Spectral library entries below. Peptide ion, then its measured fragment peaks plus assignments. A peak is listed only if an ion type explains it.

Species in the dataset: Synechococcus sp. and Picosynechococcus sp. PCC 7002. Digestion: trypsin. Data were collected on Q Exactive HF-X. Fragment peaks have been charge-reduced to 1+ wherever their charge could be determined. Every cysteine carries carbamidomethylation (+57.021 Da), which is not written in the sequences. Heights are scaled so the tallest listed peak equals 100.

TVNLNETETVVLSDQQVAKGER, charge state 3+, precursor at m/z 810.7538
1117.554 100 y10
1230.635 94 y11
1329.704 90 y12
201.123 73 b2
315.165 69 b3
200.139 47 int. AK
1529.817 40 y14
361.183 37 y3
1759.908 34 y16
2002.990 30 y18
915.491 29 y8
2230.104 28 y20
1030.514 27 y9
228.134 26 int. NL
560.319 23 y5
1428.771 17 y13
787.438 17 y7
244.092 16 int. NE
489.277 13 y4
1658.859 11 y15
214.118 10 int. VN
471.218 10 int. NLNE
944.981 10 y17²⁺
659.382 9 y6
665.354 8 y12²⁺
345.141 8 int. NET
1058.534 8 y19²⁺
327.128 7 int. NET-H2O
431.213 7 int. TETV
559.276 7 y10²⁺
993.491 7 y18-NH3²⁺
428.252 7 b4
400.251 7 a4
231.097 7 int. ET
Reliability: 0.99